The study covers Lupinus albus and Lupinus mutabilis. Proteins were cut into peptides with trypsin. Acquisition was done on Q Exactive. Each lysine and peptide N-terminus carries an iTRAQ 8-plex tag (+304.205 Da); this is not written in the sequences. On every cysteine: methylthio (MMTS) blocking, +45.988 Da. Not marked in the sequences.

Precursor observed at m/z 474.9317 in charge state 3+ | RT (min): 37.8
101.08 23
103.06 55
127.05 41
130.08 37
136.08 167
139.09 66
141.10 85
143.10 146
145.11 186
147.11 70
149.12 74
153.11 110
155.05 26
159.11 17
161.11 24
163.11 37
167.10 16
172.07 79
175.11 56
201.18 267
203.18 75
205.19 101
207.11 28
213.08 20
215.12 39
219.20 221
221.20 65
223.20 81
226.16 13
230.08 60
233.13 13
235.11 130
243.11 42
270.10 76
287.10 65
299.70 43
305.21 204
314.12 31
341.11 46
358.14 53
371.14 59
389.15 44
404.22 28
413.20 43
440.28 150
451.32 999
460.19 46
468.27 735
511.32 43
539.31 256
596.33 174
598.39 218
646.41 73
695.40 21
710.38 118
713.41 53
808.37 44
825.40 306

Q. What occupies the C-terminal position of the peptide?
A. K, that is, lysine.

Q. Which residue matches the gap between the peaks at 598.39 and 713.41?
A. gap=115.02; residue=aspartate (D); residue mass=115.03

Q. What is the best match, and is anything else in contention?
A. YAGNDFK (0.99)

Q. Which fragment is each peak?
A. 226.16 y1^2+; 287.10 int GND; 299.70 y2^2+; 440.28 a1; 451.32 y1; 468.27 b1; 511.32 a2; 539.31 b2; 596.33 b3; 598.39 y2; 695.40 y3-H2O; 710.38 b4; 713.41 y3; 808.37 b5-NH3; 825.40 b5

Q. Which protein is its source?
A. 20 kDa chaperonin, chloroplastic (Lalb_Chr11g0074101, A0A6A4PSP7, Lupinus albus), residues 229 to 235 (shared; other genes: 5).

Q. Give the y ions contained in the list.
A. y1, y2 and y3.